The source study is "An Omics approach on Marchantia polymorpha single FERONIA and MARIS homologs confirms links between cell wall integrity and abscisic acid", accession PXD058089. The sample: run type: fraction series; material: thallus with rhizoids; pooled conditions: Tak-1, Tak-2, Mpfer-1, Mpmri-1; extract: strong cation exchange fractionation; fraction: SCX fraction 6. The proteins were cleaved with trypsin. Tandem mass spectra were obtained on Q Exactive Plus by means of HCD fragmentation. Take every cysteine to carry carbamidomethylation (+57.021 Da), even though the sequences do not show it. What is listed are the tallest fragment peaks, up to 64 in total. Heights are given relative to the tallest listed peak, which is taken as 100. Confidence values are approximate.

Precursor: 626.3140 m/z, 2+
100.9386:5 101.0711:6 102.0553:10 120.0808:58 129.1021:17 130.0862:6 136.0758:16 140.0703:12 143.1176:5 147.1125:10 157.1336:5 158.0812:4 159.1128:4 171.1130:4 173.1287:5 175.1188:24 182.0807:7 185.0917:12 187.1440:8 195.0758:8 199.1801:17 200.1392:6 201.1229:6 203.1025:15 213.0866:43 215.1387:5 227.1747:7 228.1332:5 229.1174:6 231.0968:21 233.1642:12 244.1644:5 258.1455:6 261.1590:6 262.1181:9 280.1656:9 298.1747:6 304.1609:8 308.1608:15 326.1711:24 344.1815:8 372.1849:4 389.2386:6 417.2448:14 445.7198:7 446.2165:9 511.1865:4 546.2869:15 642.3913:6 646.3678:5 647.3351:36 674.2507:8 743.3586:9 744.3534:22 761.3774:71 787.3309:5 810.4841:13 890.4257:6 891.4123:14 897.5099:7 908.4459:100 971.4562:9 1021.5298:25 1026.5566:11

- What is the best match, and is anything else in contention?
  ETIFNTELER [99%]

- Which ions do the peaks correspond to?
  102.06 = a1, 120.08 = imm F, 175.12 = y1, 187.14 = internal TI-CO, 203.10 = a2, 213.09 = b2-H2O, 215.14 = internal TI, 231.10 = b2, 233.16 = internal IF-CO, 261.16 = internal IF, 262.12 = internal FN, 304.16 = y2, 326.17 = b3-H2O, 344.18 = b3, 372.18 = y6-H2O++, 417.24 = y3, 445.72 = y7-H2O++, 446.22 = y7-NH3++, 546.29 = y4, 647.34 = y5, 744.35 = y6-NH3, 761.38 = y6, 891.41 = y7-NH3, 908.45 = y7, 1021.53 = y8

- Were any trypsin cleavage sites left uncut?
  No missed sites.